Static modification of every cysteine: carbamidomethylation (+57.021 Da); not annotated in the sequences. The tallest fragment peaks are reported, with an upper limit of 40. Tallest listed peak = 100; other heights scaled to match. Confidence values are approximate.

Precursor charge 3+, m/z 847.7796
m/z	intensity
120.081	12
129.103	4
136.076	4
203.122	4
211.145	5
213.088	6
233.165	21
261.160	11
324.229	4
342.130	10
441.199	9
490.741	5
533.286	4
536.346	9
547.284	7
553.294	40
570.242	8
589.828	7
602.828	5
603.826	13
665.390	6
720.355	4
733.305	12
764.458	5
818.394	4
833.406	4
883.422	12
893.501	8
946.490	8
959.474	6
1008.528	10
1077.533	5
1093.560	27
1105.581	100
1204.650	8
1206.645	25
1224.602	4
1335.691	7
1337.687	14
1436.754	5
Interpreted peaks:
y9: 1105.581
y9(2+): 553.294
b9: 1093.560
b10: 1206.645
a2: 233.165
b11: 1337.687
b10(2+): 603.826
int(PDEVEY): 733.305
Imm-F: 120.081
b7: 883.422
b2: 261.160
int(PDE): 342.130
y8: 1008.528
y4: 536.346
int(VPDE): 441.199
y7: 893.501
y10: 1204.650
int(PDEVE): 570.242
y11: 1335.691
b9(2+): 547.284
int(PD): 213.088
y5: 665.390
y6: 764.458
int(PL): 211.145
b12: 1436.754
b8(2+): 490.741
y10(2+): 602.828
int(PLI): 324.229
y1-H2O: 129.103
Imm-Y: 136.076
b6: 720.355
Call: FLSEDKYPLIMVPDEVEYLLK - 99%
Modifications: none; Matched intensity: 90%; Bond coverage: 13 of 20; Source protein: Differentially expressed in FDCP 6 homolog (DEF6, Q9H4E7); Protein positions: 127-147; Taxon: Homo sapiens; Neutral mass: 2540.317 Da; Order not fixed by the main ion series: F1-L2, S3-K6, Y18-K21

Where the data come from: Sample organism: Homo sapiens. Fragmentation: HCD.